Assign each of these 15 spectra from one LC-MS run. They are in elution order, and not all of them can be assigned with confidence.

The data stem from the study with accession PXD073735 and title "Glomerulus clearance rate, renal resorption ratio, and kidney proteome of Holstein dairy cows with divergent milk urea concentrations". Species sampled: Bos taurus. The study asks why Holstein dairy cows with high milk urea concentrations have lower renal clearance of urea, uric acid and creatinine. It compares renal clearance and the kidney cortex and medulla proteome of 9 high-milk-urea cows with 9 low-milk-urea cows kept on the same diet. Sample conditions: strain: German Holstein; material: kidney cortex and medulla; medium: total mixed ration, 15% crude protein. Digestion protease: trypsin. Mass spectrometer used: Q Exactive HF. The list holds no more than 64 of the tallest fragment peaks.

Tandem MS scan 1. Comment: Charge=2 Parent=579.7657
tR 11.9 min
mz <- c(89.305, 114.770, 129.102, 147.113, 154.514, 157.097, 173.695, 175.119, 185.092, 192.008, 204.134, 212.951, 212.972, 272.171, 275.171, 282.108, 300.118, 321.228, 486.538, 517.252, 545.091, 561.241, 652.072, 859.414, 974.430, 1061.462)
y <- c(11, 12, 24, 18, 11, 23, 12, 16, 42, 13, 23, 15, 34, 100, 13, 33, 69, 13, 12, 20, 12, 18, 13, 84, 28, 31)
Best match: PSDPEETQAGK
Certainty: almost certain
Formula: C47H75N13O21 | Explained intensity: 47% | Taxon: Bos taurus | Order not fixed by the main ion series: P1-S2, P4-Q8
Assignments: y8 = 859.414, b3 = 300.118, b2 = 185.092, b3-H2O = 282.108, y1-H2O = 129.102, a2 = 157.097, y2 = 204.134, y1 = 147.113, y3 = 275.171

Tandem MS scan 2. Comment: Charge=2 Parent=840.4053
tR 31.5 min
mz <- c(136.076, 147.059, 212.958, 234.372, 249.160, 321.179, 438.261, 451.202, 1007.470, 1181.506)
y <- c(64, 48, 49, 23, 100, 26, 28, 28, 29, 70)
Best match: ERVIC[Propionamide]WAEDMLDK as its M+1 isotope
Certainty: about even
Assignments: y9 = 1181.506, y8 = 1007.470

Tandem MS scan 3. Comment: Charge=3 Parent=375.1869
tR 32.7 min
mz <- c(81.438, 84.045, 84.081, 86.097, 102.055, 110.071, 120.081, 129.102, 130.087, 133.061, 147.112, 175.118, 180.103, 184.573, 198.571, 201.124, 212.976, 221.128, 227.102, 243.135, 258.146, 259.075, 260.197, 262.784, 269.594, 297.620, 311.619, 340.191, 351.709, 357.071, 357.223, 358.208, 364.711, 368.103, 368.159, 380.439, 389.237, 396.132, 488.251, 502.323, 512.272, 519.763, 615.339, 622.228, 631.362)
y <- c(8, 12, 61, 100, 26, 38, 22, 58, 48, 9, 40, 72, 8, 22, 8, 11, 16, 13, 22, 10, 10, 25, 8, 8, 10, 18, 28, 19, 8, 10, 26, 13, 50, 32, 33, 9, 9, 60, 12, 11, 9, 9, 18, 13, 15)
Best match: M[Oxidation]E[Dehydrated]HPELLEK
Certainty: highly likely
Formula: C49H78N12O16S | Explained intensity: 64% | Taxon: Bos taurus | Order not fixed by the main ion series: M1-E2, L7-E8
Assignments: imm L/I = 86.097, imm K-NH3 = 84.081, b3 = 396.132, y1-H2O = 129.102, y6 2+ = 364.711, y1-NH3 = 130.087, y1 = 147.112, imm H = 110.071, b6 2+ = 368.159, b5 2+ = 311.619, imm E = 102.055, b2 = 259.075, PE internal = 227.102, y5 = 631.362, b5 = 622.228, imm E-H2O = 84.045, y4 = 502.323, EL internal = 243.135, y2-H2O = 258.146, y3 = 389.237, b3 2+ = 198.571

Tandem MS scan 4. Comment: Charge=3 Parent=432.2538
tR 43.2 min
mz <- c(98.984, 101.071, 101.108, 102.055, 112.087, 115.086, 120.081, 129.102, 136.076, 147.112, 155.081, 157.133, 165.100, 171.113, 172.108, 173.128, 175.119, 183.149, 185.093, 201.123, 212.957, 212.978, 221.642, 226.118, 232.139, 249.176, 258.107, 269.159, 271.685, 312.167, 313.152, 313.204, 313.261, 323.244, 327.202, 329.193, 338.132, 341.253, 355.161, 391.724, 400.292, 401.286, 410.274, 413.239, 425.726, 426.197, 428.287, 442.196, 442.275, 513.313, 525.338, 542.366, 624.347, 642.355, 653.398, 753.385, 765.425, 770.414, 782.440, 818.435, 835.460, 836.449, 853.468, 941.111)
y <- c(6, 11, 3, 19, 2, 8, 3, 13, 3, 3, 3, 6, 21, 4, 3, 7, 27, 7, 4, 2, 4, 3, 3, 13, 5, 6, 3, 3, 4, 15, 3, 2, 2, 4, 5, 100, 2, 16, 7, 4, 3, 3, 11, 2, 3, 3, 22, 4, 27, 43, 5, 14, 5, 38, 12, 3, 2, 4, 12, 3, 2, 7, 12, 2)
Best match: KIVSPQEALPGR
Certainty: almost certain
Formula: C57H99N17O17 | Explained intensity: 81% | Taxon: Bos taurus | Order not fixed by the main ion series: K1-V3
Assignments: y3 = 329.193, y5 = 513.313, y6 = 642.355, y4 = 442.275, y1 = 175.119, b4 = 428.287, y3 2+ = 165.100, imm E = 102.055, b3 = 341.253, y3-NH3 = 312.167, PQ internal = 226.118, b6 = 653.398, b7 = 782.440, b8 = 853.468, imm Q = 101.071, b4-H2O = 410.274, b8-NH3 = 836.449, PQE internal = 355.161, b5 = 525.338, y6-H2O = 624.347, y2 = 232.139, b6 2+ = 327.202, SP internal = 185.093, b3-H2O = 323.244, b7 2+ = 391.724, SPQE internal = 442.196, y7 = 770.414, y7-NH3 = 753.385, PQEA internal = 426.197, QE internal = 258.107, y8-NH3 2+ = 425.726, PG internal = 155.081, SPQ internal = 313.152, a1 = 101.108, a4 = 400.292, y4 2+ = 221.642, a3 = 313.261, b8-H2O = 835.460, imm R-NH3 = 112.087

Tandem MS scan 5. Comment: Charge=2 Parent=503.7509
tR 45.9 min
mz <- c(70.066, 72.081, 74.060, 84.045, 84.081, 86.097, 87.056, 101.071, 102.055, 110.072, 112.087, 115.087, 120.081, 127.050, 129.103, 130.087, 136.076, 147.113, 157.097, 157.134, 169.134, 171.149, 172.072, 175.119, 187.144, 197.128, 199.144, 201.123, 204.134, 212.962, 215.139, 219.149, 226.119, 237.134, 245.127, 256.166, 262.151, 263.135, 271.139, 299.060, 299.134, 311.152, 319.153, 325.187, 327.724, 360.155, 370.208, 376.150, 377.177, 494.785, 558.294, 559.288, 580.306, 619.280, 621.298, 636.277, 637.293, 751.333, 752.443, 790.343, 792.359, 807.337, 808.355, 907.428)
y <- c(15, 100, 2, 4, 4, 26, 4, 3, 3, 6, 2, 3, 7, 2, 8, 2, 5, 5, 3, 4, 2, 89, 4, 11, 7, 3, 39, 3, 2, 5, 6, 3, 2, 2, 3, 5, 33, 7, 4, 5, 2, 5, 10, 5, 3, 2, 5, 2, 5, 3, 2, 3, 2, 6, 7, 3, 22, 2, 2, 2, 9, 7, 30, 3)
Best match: VVGNP[Oxidation]FDSR
Certainty: more likely than not
Assignments: imm V = 72.081, a2 = 171.149, b2 = 199.144, y2 = 262.151, y7 = 808.355, y5 = 637.293, imm P = 70.066, y1 = 175.119, y5 2+ = 319.153, VG-CO internal = 129.103, imm F = 120.081, y5-H2O = 619.280, b4 = 370.208, b3 = 256.166, y3 = 377.177, VGN internal = 271.139, imm N = 87.056, GN internal = 172.072, VG internal = 157.097, y8 = 907.428, y2-NH3 = 245.127, y7-H2O = 790.343, y6 = 751.333, y3-NH3 = 360.155, P[Oxidation]FD internal = 376.150, imm R-NH3 = 112.087

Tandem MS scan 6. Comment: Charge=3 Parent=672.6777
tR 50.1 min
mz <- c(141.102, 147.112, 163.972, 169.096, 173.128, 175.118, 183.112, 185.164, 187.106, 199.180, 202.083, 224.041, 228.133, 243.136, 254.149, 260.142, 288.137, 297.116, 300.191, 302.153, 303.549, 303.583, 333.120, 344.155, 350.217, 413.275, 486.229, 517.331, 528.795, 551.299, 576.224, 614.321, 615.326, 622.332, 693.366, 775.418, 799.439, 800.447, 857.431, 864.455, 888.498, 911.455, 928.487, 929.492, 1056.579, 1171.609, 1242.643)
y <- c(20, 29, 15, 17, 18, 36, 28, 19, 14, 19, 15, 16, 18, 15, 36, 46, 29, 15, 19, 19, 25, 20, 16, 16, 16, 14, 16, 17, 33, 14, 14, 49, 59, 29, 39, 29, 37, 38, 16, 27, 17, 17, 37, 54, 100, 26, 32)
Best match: LC[Propionamide]ASGAGAAADPAIEEIKEK as its M+1 isotope
Certainty: highly likely
Formula: C85H143N23O31S | Explained intensity: 32% | Taxon: Bos taurus | Order not fixed by the main ion series: L1-C2, A3-A9, P12-A13, I17-E19
Assignments: y9 = 1056.579, a2 = 260.142, y9 2+ = 528.795, y11 = 1242.643, y1 = 147.112, b2 = 288.137, y6 = 775.418, y18 2+ = 864.455, y10 = 1171.609, y4 = 517.331, y7 = 888.498, C[Propionamide]AS internal = 333.120

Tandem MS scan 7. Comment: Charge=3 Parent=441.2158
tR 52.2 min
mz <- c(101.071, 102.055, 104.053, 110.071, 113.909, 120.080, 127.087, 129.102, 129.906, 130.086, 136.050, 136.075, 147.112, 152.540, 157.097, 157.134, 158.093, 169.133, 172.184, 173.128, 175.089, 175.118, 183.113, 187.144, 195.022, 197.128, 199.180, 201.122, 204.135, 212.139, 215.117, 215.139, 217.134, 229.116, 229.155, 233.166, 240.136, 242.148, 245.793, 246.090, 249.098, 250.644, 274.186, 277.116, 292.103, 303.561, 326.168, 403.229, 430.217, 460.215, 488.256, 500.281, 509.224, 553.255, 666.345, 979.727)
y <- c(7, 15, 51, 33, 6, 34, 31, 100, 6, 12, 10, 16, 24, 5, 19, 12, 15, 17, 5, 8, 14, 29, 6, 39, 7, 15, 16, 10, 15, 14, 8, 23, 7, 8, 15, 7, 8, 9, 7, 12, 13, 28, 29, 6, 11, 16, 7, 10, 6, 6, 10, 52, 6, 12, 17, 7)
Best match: MNTLEMTPEVR as its M+1 isotope
Certainty: almost certain
Formula: C54H93N15O19S2 | Explained intensity: 27% | Taxon: Bos taurus | Order not fixed by the main ion series: M1-N2, T3-T7
Assignments: y4 = 500.281, imm M = 104.053, y1 = 175.118, y2 = 274.186, y4 2+ = 250.644, y1-NH3 = 158.093, imm E = 102.055, b2 = 246.090, y3 = 403.229, PEV internal = 326.168

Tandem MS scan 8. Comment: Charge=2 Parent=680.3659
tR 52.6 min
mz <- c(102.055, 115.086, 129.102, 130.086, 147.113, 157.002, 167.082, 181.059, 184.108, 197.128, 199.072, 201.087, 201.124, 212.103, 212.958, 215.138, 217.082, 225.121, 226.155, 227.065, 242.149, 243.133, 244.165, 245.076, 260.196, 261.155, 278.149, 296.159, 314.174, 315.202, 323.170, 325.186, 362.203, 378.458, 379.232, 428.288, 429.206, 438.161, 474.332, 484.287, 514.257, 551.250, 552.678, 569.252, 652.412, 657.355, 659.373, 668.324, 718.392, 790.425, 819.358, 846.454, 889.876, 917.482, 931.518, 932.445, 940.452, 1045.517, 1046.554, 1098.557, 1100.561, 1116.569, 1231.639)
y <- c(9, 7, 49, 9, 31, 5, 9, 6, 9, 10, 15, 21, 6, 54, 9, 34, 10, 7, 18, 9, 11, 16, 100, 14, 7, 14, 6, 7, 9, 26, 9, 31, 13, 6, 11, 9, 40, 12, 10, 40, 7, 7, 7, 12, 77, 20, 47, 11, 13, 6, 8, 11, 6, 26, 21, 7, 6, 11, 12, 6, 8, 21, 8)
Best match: KGQDP[Oxidation]YNILAPK
Certainty: more likely than not
Assignments: y2 = 244.165, y1-H2O = 129.102, b4 = 429.206, y1 = 147.113, y3 = 315.202, b10 = 1116.569, y8 = 931.518, y2-H2O = 226.155, y9 = 1046.554, b9 = 1045.517, y1-NH3 = 130.086, y4 = 428.288, y11 = 1231.639, b7 = 819.358, b9-H2O 2+ = 514.257, b8 = 932.445, b10-H2O = 1098.557

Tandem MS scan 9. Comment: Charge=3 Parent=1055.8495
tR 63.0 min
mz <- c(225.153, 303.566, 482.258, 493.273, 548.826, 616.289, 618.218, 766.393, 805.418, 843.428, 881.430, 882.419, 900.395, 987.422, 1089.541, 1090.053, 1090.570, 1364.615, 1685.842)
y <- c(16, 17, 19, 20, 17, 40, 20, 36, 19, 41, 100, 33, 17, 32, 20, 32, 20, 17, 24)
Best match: DSSESPPSLSPPVAQPGPPLAGSQPPAPEQDK as its M+1 isotope
Certainty: about even
Not ruled out: DSSESPPSLSPPVAQ[Deamidated]PGPPLAGSQPPAPEQDK (less likely)
Either deamidation, or the instrument picked a heavier isotope.
Assignments (first sequence): y8 = 881.430, y17 2+ = 843.428, y5 = 616.289, y15 2+ = 766.393, b10 = 987.422, y17 = 1685.842, PPVAQ internal = 493.273, PPSLS internal = 482.258, b9 = 900.395

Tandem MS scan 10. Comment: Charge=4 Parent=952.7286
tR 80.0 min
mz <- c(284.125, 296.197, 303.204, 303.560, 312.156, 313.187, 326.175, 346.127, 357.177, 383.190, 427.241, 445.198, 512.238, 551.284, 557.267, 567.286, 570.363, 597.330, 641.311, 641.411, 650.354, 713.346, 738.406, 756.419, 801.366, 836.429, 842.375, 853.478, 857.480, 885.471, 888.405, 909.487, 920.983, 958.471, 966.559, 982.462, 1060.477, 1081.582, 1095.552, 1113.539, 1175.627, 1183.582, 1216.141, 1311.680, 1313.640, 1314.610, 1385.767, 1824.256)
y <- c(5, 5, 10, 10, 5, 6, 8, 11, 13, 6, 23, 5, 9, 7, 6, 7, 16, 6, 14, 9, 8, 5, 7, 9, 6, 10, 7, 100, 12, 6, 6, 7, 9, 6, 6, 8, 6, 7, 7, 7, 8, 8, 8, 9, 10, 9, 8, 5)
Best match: ENLVGAEEASLEAPEVSSTEASPVVTEDIPDAPAVVGK as its M+1 isotope
Certainty: highly likely
Formula: C163H264N40O64 | Explained intensity: 62% | Taxon: Bos taurus | Order not fixed by the main ion series: E1-L3, V4-E7, A9-L11, E12-A13, P14-V25, T26-E27, P33-V35, V36-K38
Assignments: y9 = 853.478, y9 2+ = 427.241, y6 = 570.363, PVVTED internal = 641.311, b3 = 357.177, TED internal = 346.127, b13 = 1313.640, y3 = 303.204, y13 = 1311.680, y7 = 641.411, y8 = 756.419, b10-H2O = 982.462, y11 = 1081.582, b6-NH3 = 567.286, b11-H2O = 1095.552, b8 = 842.375, y8-H2O = 738.406, PDAPAV internal = 551.284, b11 = 1113.539, y10 = 966.559, b7 = 713.346, PDA internal = 284.125, PVV internal = 296.197

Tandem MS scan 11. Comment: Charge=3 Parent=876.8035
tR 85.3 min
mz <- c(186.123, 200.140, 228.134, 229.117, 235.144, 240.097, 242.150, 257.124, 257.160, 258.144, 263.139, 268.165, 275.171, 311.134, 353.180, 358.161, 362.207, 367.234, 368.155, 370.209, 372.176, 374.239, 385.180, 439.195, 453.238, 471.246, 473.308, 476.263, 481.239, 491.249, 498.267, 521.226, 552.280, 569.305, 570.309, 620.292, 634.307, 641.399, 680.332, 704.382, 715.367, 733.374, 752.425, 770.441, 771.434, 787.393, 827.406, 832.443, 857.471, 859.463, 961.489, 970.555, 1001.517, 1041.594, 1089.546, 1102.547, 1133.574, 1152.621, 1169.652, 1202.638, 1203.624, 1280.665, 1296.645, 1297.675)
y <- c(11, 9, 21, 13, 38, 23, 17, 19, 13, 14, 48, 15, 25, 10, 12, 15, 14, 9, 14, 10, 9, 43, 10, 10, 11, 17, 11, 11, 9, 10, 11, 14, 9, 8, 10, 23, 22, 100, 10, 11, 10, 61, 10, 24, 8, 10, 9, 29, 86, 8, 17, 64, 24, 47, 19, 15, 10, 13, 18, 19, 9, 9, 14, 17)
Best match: VYVEELVEQLQQQALSEPAVVQK as its M+1 isotope
Certainty: almost certain
Formula: C117H191N29O39 | Explained intensity: 76% | Taxon: Bos taurus | Order not fixed by the main ion series: V1-Y2, P18-A19, Q22-K23
Assignments: y6 = 641.399, y8 = 857.471, y9 = 970.555, b6 = 733.374, b2 = 263.139, y10 = 1041.594, y3 = 374.239, a2 = 235.144, b7 = 832.443, y2 = 275.171, y7 = 770.441, b5 = 620.292, VQ internal = 228.134, QQ internal = 257.124, b10 = 1202.638, b9 = 1089.546, y11 = 1169.652, VEEL internal = 471.246, b8 = 961.489, QL internal = 242.150, PAV internal = 268.165, VEE internal = 358.161, y2-NH3 = 258.144, b3 = 362.207, YVEE internal = 521.226, VE internal = 229.117, y11-NH3 = 1152.621, y2-H2O = 257.160, y4 = 473.308, y13-H2O 2+ = 704.382, QLQQ internal = 498.267, b6-H2O = 715.367, y7-H2O = 752.425, QQQ internal = 385.180, QLQ internal = 370.209, b4 = 491.249, VQ-CO internal = 200.140, EEL internal = 372.176, PAVV internal = 367.234

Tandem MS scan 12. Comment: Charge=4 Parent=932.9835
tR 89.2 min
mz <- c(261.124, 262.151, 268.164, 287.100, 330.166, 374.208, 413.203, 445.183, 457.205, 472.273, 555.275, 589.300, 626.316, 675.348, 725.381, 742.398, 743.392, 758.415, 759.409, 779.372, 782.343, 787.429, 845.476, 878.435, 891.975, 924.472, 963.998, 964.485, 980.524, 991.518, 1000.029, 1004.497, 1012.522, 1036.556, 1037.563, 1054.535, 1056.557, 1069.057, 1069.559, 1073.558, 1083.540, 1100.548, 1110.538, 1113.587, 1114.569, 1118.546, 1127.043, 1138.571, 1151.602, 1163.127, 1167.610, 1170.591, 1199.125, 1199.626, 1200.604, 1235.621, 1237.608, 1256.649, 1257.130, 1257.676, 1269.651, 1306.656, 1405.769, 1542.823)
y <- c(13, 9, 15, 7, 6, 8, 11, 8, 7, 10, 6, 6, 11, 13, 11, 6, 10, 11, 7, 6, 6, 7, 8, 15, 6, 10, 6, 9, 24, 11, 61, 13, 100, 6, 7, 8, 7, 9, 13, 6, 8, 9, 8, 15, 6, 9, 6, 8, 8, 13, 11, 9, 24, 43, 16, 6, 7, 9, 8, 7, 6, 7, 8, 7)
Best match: ATLATDAVIGAMTNPYIPGSGYVLLHHVM[Oxidation]GSLEGVR as its M+2 isotope
Certainty: highly likely
Formula: C165H264N44O50S2 | Explained intensity: 47% | Taxon: Bos taurus | Order not fixed by the main ion series: A1-V8, I9-M12, T13-N14, P15-Y16, G19-S20, G21-L25, H27-R36
Assignments: y19 2+ = 1012.522, y22 2+ M+1 = 1199.626, y19-CH4SO 2+ = 980.524, y22 2+ = 1199.125, b3-H2O = 268.164, y20 2+ M+1 = 1069.559, y19 3+ = 675.348, y11 3+ = 413.203, b8-H2O = 725.381, b7-H2O = 626.316, b8 = 743.392, y20 2+ = 1069.057, y10 = 1100.548, y10-NH3 = 1083.540, PYI internal = 374.208, y11 = 1237.608, y24 2+ = 1306.656, y10-CH4SO M+1 = 1037.563, y10-CH4SO = 1036.556, y18 2+ = 963.998, y16 2+ = 891.975, b6-H2O = 555.275, SLE internal = 330.166

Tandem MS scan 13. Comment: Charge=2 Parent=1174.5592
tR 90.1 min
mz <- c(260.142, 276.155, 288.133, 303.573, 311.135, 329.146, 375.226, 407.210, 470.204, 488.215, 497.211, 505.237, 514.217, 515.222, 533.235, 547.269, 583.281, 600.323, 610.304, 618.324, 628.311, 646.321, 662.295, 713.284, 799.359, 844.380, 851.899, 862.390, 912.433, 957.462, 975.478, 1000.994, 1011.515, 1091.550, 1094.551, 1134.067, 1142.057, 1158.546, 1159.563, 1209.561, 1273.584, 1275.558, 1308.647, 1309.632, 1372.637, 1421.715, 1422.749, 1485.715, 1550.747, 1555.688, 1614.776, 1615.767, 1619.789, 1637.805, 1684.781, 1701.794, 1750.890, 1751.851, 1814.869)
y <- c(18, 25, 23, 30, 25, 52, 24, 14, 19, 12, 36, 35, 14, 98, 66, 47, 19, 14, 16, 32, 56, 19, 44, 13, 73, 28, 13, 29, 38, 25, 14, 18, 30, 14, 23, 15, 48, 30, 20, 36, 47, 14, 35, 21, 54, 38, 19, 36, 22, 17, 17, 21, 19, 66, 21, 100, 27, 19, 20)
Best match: SGTTWISEIVDM[Oxidation]VLHDGDVEK as its M+1 isotope
Certainty: almost certain
Formula: C101H159N25O37S | Explained intensity: 73% | Taxon: Bos taurus | Order not fixed by the main ion series: S1-T4, G17-D18, E20-K21
Assignments: y15 = 1701.794, b5-H2O = 515.222, y7 = 799.359, b5 = 533.235, y15-CH4SO = 1637.805, b6-H2O = 628.311, y12 = 1372.637, b4-H2O = 329.146, precursor-CH4SO 2+ = 1142.057, y5 = 547.269, y11 = 1273.584, y6 = 662.295, y8 = 912.433, y13 = 1485.715, y12-CH4SO = 1308.647, a5 = 505.237, a6 = 618.324, y10 = 1158.546, y9 = 1011.515, b8 = 862.390, b8-H2O = 844.380, y16-CH4SO = 1750.890, b9-H2O = 957.462, y2 = 276.155, y3 = 375.226, TW internal = 288.133, y10-CH4SO = 1094.551, y15-NH3 = 1684.781, y14 M+1 = 1615.767, y16 = 1814.869, b6 = 646.321, y17 2+ = 1000.994, y14 = 1614.776, b9 = 975.478

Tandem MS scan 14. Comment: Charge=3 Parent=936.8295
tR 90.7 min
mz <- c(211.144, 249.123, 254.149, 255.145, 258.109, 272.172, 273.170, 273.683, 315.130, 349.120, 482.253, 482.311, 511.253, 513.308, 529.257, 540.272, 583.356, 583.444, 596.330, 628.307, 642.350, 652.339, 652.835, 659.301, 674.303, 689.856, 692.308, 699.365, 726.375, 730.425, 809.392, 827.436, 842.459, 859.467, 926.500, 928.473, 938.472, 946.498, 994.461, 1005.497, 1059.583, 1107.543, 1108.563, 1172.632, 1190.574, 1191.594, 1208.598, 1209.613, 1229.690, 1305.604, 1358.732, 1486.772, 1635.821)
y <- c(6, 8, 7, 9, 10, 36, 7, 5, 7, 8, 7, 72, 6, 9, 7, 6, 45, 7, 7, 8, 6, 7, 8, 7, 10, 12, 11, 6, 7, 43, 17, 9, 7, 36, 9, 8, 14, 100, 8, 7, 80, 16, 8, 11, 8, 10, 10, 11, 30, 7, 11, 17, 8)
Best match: GM[Oxidation]GSTFIVQGITLGAEGIISEFTPLPR as its M+1 isotope
Certainty: almost certain
Formula: C126H203N31O39S | Explained intensity: 68% | Taxon: Bos taurus | Order not fixed by the main ion series: G1-S4, T5-V8, Q9-G10, L13-A15, G17-I18, P24-L25, P26-R27
Assignments: y8 = 946.498, y9 = 1059.583, y4 = 482.311, y5 = 583.356, y6 = 730.425, y7 = 859.467, y2 = 272.172, y11 = 1229.690, b8 = 809.392, b11 = 1107.543, b7-H2O = 692.308, y12 = 1358.732, GAE internal = 258.109, b12 = 1208.598, y2-NH3 = 255.145, b10 = 994.461, TF internal = 249.123, b4 = 349.120, y16-NH3 2+ = 842.459, GAEG internal = 315.130, PL internal = 211.144

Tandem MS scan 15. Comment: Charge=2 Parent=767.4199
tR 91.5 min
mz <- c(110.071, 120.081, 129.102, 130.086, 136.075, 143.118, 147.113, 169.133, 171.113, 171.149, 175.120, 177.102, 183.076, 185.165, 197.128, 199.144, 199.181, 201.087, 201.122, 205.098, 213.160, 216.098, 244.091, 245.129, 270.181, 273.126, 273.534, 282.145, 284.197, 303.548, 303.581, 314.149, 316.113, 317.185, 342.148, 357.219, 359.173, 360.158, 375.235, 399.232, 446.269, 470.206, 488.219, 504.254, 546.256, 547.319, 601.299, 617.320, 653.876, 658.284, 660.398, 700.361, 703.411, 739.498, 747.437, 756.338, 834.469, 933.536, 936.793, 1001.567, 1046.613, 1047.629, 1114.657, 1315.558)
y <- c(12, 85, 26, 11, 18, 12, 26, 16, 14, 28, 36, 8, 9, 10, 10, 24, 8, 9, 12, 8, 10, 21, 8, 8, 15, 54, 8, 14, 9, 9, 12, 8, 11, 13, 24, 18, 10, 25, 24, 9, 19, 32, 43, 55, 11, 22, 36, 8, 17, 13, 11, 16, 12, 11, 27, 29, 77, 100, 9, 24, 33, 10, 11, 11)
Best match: [Formyl]-LMSQIVSSITASLR
Certainty: highly likely
Formula: C65H116N18O22S | Explained intensity: 49% | Order not fixed by the main ion series: L1-M2, S12-L13
Assignments: y9 = 933.536, y8 = 834.469, b2 = 273.126, b4 = 488.219, b5 = 601.299, y1 = 175.120, y10 = 1046.613, b4-H2O = 470.206, y7 = 747.437, b3 = 360.158, b3-H2O = 342.148, y3 = 375.235, y5 = 547.319, SQ internal = 216.098, y4 = 446.269, y3-H2O = 357.219, b6 = 700.361, SI internal = 201.122, y6 = 660.398, IV internal = 213.160, IV-CO internal = 185.165, a2 = 245.129